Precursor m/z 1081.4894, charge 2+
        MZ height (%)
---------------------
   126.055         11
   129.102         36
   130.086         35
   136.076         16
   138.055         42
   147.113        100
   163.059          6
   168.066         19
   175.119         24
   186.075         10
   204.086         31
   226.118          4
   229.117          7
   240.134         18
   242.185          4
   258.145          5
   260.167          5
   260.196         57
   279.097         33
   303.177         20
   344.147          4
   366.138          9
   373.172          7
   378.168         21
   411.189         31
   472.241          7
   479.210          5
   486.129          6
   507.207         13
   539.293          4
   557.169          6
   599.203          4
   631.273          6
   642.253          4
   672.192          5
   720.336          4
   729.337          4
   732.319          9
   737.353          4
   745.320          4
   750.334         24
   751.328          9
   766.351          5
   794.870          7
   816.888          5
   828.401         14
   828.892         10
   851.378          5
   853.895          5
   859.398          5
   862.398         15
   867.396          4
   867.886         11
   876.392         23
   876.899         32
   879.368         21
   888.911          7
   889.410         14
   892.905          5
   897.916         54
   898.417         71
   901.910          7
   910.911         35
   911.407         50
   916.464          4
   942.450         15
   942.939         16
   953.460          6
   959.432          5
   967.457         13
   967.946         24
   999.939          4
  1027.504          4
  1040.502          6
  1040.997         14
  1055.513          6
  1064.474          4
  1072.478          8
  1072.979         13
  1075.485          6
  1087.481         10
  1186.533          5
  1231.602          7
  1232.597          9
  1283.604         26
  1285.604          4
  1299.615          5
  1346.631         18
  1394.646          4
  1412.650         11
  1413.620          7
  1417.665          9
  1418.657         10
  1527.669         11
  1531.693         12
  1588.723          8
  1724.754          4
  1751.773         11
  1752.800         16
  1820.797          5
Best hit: YDVEKDEPVRDANGYC(triox)IK (90%)
Modifications: trioxidation on C16
Elemental formula: C91H140N24O35S
Monoisotopic mass: 2160.9634 Da
Error: +0.4 ppm
Protein: Long-chain fatty acid transport protein 2 (Slc27a2, O35488)
Location: 399-416
Measured neutral mass: 2160.964 Da
Order not fixed by the main ion series: none
Assignments: y1 = 147.113, y2 = 260.196, y3 = 411.189, y5 = 631.273, y6 = 745.320, y9 = 1087.481, y10 = 1186.533, y11 = 1283.604, y12 = 1412.650, y13 = 1527.669, y14²⁺ = 828.401, y15²⁺ = 892.905, y16²⁺ = 942.450, y17²⁺ = 999.939, b2 = 279.097, b3 = 378.168, b4 = 507.207, b6 = 750.334, b7 = 879.368, b9 = 1075.485, b10 = 1231.602, b11 = 1346.631, b12 = 1417.665, b13 = 1531.693, b13²⁺ = 766.351, b14 = 1588.723, b14²⁺ = 794.870, b15 = 1751.773, b15²⁺ = 876.392, y1-H2O = 129.102, y1-NH3 = 130.086, y2-H2O = 242.185, y12-H2O = 1394.646, b6-H2O = 732.319, b15-H2O²⁺ = 867.396, b15-NH3²⁺ = 867.886, a4 = 479.210, a7 = 851.378, prec-H2O²⁺ = 1072.478, prec-NH3²⁺ = 1072.979, int VE = 229.117, int EK-H2O = 240.134, int EK = 258.145, int DVE = 344.147, int EKD = 373.172, int DVEK = 472.241, int NGYC(triox) = 486.129, int PVRDA = 539.293, Imm-Y = 136.076, b15²⁺+i = 876.899, b10+i = 1232.597, b12+i = 1418.657

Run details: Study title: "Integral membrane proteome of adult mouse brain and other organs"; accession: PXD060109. The sample derives from Mus musculus. Conditions of this sample: genotype: wild type; material: kidney; extract: integral membrane fraction (carbonate-extracted); time: adult. enzyme=trypsin.